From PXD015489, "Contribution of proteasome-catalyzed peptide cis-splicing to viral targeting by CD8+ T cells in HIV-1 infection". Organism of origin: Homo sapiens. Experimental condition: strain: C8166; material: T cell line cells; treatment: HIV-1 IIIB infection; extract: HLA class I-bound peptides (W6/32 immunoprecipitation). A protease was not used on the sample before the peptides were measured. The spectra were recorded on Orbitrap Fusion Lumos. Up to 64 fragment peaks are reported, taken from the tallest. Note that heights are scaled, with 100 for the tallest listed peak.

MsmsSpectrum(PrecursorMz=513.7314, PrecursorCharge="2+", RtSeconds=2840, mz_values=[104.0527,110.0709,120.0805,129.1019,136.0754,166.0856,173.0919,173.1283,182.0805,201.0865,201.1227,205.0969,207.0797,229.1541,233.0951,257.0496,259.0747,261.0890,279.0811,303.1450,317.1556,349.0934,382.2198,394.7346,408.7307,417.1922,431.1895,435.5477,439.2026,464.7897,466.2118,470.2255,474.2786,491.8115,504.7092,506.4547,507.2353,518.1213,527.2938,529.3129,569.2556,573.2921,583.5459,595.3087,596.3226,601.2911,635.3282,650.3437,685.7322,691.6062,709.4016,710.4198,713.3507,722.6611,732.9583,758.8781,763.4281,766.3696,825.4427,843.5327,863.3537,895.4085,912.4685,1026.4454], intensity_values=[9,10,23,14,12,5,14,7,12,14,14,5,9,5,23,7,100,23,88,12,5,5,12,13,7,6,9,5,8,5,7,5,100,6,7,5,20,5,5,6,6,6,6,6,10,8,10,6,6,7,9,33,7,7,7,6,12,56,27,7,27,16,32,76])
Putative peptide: MEMKGFHF (firm, 99%)
Mods: none
Protein: Protein PRRC2B (PRRC2B, Q5JSZ5)
Protein positions: 2131-2138
Species: Homo sapiens
Observed mass: 1025.448 Da
Annotation:
104.0527 imm M
110.0709 imm H
120.0805 imm F
166.0856 y1+
233.0951 a2+
261.0890 b2+
303.1450 y2+
431.1895 b7++
439.2026 y7-H2O++
507.2353 y4+
635.3282 y5+
766.3696 y6+
895.4085 y7+
1026.4454 prec+